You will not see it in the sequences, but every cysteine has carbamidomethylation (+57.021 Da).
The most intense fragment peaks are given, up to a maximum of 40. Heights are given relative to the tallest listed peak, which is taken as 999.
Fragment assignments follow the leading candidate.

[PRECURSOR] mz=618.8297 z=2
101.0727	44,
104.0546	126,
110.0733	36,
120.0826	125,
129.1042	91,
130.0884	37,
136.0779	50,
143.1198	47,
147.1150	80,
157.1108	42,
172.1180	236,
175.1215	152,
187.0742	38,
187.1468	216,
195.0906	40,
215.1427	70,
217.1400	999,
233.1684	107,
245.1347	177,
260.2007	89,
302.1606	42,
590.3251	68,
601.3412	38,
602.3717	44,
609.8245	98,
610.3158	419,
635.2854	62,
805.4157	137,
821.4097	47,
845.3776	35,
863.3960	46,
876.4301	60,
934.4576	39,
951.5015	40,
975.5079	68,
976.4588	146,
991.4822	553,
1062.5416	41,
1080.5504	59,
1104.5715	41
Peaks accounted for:
175.1215: y1 +R
602.3717: y5
951.5015: y8 +GYE
1080.5504: y9 +E
635.2854: b5
876.4301: b7 +LQ
975.5079: b8 +V
1062.5416: b9 +S
157.1108: y1-H2O
609.8245: precursor-H2O 2+
610.3158: precursor-NH3 2+
101.0727: Q immonium
136.0779: Y immonium
Ranked matches:
#1 REGYELQVSR, 95%
Modified residues: none
Molecular formula: C52H85N17O18
Calculated mass: 1235.6258 Da
Intensity explained: 24%
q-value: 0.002

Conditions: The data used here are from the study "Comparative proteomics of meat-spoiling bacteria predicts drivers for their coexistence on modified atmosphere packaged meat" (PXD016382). Sample details: material: bacterial cells; medium: meat simulation medium; time: exponential growth phase. The proteins had been digested by trypsin. Precursors were fragmented using HCD; instrument: Q Exactive HF-X.